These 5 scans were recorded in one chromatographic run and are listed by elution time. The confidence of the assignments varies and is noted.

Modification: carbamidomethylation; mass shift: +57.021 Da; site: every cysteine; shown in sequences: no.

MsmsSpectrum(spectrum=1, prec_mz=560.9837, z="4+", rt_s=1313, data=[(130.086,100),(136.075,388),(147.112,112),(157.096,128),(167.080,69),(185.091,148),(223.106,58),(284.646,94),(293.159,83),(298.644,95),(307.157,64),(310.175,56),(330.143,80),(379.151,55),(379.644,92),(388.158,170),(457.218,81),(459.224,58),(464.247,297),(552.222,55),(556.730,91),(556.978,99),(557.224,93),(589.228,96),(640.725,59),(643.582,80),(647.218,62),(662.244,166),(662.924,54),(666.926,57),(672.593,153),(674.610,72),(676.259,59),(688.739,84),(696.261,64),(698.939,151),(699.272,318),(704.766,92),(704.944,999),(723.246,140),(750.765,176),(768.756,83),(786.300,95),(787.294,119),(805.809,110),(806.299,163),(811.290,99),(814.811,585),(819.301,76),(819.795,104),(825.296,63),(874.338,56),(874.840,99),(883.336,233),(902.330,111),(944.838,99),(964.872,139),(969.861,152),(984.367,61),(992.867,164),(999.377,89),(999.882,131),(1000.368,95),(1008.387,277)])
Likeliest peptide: KPSYHGYNQMMECLPGYK with a calcium ion in place of two protons (+37.947 Da) (unlocalised) - fairly confident
Explained peaks: 147.112 (y1); 310.175 (y2); 464.247 (y4); 704.766 (y11^2); 786.300 (y12^2); 814.811 (y13^2); 883.336 (y14^2); 589.228 (y14^3); 964.872 (y15^2); 643.582 (y15^3); 1008.387 (y16^2); 672.593 (y16^3); 704.944 (y17^3); 157.096 (b3^2); 307.157 (b5^2); 698.939 (b17^3); 130.086 (y1-NH3); 696.261 (y11-NH3^2); 805.809 (y13-H2O^2); 806.299 (y13-NH3^2); 874.338 (y14-H2O^2); 999.377 (y16-H2O^2); 999.882 (y16-NH3^2); 459.224 (b4-NH3); 298.644 (b5-NH3^2); 556.730 (prec-NH3^4); 167.080 (int(PS-H2O)); 185.091 (int(PS)); 388.158 (int(SYH)); 136.075 (immonium Y); 556.978 (prec-NH3^4 isotope); 557.224 (prec-NH3^4 2nd isotope); 699.272 (b17^3 isotope); 874.840 (y14-H2O^2 isotope)

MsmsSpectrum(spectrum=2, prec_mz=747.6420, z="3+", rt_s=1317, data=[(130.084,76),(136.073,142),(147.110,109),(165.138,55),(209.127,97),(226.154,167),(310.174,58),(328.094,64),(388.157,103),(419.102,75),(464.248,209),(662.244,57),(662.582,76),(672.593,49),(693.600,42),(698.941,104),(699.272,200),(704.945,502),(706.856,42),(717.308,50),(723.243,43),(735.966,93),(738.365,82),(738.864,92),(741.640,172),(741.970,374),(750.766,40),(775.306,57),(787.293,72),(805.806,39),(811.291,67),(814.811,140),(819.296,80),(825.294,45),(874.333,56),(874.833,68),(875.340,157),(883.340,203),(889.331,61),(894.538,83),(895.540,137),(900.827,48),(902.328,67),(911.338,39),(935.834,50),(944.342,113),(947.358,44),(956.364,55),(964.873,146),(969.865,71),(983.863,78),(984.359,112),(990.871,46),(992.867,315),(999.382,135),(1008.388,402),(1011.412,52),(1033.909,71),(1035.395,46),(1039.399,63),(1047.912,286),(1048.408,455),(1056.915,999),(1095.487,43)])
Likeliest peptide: not identified

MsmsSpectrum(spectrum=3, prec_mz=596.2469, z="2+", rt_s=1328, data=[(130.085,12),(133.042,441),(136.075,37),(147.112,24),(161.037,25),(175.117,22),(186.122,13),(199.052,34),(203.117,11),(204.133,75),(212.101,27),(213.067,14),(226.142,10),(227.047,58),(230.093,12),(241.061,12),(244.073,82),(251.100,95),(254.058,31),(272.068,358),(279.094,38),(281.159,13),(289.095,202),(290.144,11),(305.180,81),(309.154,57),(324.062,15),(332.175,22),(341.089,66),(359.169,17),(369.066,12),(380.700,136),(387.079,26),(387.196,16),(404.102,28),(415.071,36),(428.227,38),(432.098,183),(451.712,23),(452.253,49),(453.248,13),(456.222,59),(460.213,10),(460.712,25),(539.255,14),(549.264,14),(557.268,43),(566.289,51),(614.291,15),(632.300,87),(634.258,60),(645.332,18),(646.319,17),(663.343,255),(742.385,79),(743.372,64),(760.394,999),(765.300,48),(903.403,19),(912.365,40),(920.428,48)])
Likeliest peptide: CQ(-nh3)CPPNFTGK - fairly confident
Calculated mass: 1190.4849 Da
Bond coverage: 8 of 9
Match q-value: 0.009
Explained peaks: 147.112 (y1); 204.133 (y2); 305.180 (y3); 452.253 (y4); 566.289 (y5); 663.343 (y6); 332.175 (y6^2); 760.394 (y7); 380.700 (y7^2); 920.428 (y8); 460.712 (y8^2); 272.068 (b2); 432.098 (b3); 130.085 (y1-NH3); 186.122 (y2-H2O); 549.264 (y5-NH3); 645.332 (y6-H2O); 646.319 (y6-NH3); 742.385 (y7-H2O); 743.372 (y7-NH3); 903.403 (y8-NH3); 451.712 (y8-H2O^2); 254.058 (b2-H2O); 415.071 (b3-NH3); 133.042 (a1); 244.073 (a2); 404.102 (a3); 212.101 (int(PN)); 309.154 (int(PPN)); 359.169 (int(PNF)); 456.222 (int(PPNF)); 460.213 (int(PNFT)); 557.268 (int(PPNFT)); 614.291 (int(PPNFTG))

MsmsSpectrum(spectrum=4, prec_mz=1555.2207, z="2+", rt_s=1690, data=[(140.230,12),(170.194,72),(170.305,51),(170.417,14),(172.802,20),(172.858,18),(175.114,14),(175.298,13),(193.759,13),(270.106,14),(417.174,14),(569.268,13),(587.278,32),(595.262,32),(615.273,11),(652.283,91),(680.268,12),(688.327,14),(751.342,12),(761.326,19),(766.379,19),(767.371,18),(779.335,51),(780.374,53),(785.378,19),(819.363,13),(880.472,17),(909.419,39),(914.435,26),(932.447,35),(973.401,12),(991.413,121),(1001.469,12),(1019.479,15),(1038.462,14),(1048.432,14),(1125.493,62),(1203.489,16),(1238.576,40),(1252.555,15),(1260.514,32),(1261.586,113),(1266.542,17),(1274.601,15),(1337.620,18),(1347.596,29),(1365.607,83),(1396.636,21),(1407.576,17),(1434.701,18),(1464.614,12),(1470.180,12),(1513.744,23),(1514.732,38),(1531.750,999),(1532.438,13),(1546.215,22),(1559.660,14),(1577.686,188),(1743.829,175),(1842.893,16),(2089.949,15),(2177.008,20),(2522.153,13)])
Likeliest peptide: IGFGPDPTFSSCVPDPPVISEEKGPCYR via the M+1 peak - confident
Calculated mass: 3107.4369 Da
Bond coverage: 15 of 27
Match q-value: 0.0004
Explained peaks: 595.262 (y4); 652.283 (y5); 780.374 (y6); 909.419 (y7); 1038.462 (y8); 1125.493 (y9); 1238.576 (y10); 1434.701 (y12); 1531.750 (y13); 1743.829 (y15); 1842.893 (y16); 2089.949 (y18); 2522.153 (y22); 1261.586 (y22^2); 587.278 (b6); 785.378 (b8); 932.447 (b9); 1019.479 (b10); 1266.542 (b12); 1365.607 (b13); 1577.686 (b15); 1513.744 (y13-H2O); 1514.732 (y13-NH3); 569.268 (b6-H2O); 767.371 (b8-H2O); 914.435 (b9-H2O); 1001.469 (b10-H2O); 1347.596 (b13-H2O); 1337.620 (a13); 1546.215 (prec-NH3^2); 270.106 (int(GPD)); 417.174 (int(FGPD)); 680.268 (int(PTFSSC))

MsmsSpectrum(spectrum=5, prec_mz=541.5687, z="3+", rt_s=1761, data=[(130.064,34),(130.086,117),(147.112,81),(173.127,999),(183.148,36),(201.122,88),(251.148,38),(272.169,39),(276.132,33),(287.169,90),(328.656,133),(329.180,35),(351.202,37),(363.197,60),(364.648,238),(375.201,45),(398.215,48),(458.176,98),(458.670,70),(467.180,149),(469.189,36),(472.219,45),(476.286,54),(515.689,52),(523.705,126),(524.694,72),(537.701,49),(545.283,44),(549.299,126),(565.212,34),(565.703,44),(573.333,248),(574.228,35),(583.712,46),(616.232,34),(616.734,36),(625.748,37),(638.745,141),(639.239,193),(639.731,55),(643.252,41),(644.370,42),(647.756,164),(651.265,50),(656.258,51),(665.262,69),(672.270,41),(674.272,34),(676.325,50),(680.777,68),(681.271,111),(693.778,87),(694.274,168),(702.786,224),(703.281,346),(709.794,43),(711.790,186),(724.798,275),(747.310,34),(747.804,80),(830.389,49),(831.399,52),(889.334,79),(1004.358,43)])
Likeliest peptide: SIQFVDWCPTGFK + a calcium ion in place of two protons (+37.947 Da) (site open) - fairly confident
Explained peaks: 147.112 (y1); 351.202 (y3); 549.299 (y5); 524.694 (y8^2); 574.228 (y9^2); 647.756 (y10^2); 711.790 (y11^2); 201.122 (b2); 329.180 (b3); 130.086 (y1-NH3); 515.689 (y8-H2O^2); 702.786 (y11-H2O^2); 703.281 (y11-NH3^2); 173.127 (a2); 276.132 (int(QF)); 375.201 (int(QFV))

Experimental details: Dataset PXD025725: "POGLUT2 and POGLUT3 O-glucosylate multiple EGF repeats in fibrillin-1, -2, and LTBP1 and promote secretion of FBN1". The sample analysed here came from Homo sapiens. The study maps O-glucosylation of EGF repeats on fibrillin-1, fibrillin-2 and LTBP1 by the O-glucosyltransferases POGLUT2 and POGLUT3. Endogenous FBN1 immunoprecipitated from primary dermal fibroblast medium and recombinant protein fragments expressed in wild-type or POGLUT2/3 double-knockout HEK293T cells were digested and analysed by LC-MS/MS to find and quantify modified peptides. Sample details: strain: HEK293T; material: recombinant protein purified from conditioned medium; genotype: wild type; protein: LTBP1. Digestion was done with trypsin. Spectra were recorded on Q Exactive using HCD fragmentation.